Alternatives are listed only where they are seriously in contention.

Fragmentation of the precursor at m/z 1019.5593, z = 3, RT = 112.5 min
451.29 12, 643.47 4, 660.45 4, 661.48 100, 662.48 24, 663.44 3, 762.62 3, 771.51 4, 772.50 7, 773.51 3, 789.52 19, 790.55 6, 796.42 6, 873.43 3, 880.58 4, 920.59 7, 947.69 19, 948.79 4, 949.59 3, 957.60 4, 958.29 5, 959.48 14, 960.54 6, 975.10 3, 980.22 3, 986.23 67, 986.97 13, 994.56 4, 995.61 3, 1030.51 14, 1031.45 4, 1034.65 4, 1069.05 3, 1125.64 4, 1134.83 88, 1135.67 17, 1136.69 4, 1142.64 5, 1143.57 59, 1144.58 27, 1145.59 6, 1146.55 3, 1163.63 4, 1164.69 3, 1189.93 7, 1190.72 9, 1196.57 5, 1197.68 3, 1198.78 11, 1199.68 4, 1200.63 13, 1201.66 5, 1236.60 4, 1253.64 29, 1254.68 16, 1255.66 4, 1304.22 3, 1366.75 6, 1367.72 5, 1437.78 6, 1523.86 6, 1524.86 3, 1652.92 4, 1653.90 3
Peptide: [TMTpro]-EAQYYAIGPLLEQLENMQPLK[TMTpro]
Confidence: 99%
PTMs: a TMTpro tag on the N-terminus and a TMTpro tag on K21; Error: +0.4 ppm; Intensity explained: 66%; Bonds covered: 14 of 20; Protein's organism: Homo sapiens; Observed mass: 3055.656 Da
Assignments:
m/z 451.29: y1
m/z 643.47: y3-H2O
m/z 661.48: y3
m/z 662.48: y3 13C
m/z 762.62: b11++
m/z 771.51: y4-H2O
m/z 772.50: y4-NH3
m/z 773.51: y4-NH3 13C
m/z 789.52: y4
m/z 790.55: y4 13C
m/z 796.42: b4
m/z 880.58: y12++
m/z 920.59: y5
m/z 947.69: b14++
m/z 957.60: y14++
m/z 959.48: b5
m/z 960.54: b5 13C
m/z 1030.51: b6
m/z 1031.45: b6 13C
m/z 1034.65: y6
m/z 1069.05: b16++
m/z 1134.83: b17++
m/z 1143.57: b7
m/z 1144.58: b7 13C
m/z 1163.63: y7
m/z 1164.69: y7 13C
m/z 1198.78: b18++
m/z 1200.63: b8
m/z 1201.66: b8 13C
m/z 1523.86: b11
m/z 1524.86: b11 13C
m/z 1652.92: b12
m/z 1653.90: b12 13C

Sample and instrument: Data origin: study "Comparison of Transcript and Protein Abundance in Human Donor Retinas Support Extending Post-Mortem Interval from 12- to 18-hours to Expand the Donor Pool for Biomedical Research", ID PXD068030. Organism(s): Homo sapiens. The sample: material: retina (macular punch inferior to fovea); mixed in multiplex: post-mortem interval 12 h and 18 h, 7 donors; fraction: high pH fraction 32% acetonitrile. The protease used was trypsin. Precursors were fragmented using CID; instrument: Orbitrap Eclipse. Fragment m/z values are accurate only to about 0.5.